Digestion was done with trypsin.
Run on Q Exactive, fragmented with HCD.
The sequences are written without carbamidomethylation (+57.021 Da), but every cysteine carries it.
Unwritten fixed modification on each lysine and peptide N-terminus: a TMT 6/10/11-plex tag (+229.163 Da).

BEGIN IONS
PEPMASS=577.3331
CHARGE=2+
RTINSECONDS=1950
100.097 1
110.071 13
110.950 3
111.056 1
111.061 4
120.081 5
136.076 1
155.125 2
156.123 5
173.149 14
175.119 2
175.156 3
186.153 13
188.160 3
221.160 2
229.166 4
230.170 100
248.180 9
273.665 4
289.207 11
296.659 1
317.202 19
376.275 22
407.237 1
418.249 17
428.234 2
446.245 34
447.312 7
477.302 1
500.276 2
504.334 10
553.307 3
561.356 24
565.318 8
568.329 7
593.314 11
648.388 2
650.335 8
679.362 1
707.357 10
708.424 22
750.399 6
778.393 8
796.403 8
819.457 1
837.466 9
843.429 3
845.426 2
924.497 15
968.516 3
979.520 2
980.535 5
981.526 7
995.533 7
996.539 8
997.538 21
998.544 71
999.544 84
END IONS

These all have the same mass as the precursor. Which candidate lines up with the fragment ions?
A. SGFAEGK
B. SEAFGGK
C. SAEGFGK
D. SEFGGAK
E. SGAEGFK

Answer: D (SEFGGAK). Count of matched b and y ions: 4 for A, 6 for B, 4 for C, 12 for D and 4 for E.

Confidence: firm, 99%
Ions assigned: 120.08 is immonium F, 230.17 is intact tag, 289.21 is a1, 317.20 is b1, 376.28 is y1, 418.25 is a2, 428.23 is b2-H2O, 446.25 is b2, 447.31 is y2, 504.33 is y3, 561.36 is y4, 565.32 is a3, 568.33 is p-H2O²⁺, 593.31 is b3, 650.34 is b4, 679.36 is a5, 707.36 is b5, 708.42 is y5, 750.40 is a6, 778.39 is b6, 819.46 is y6-H2O, 837.47 is y6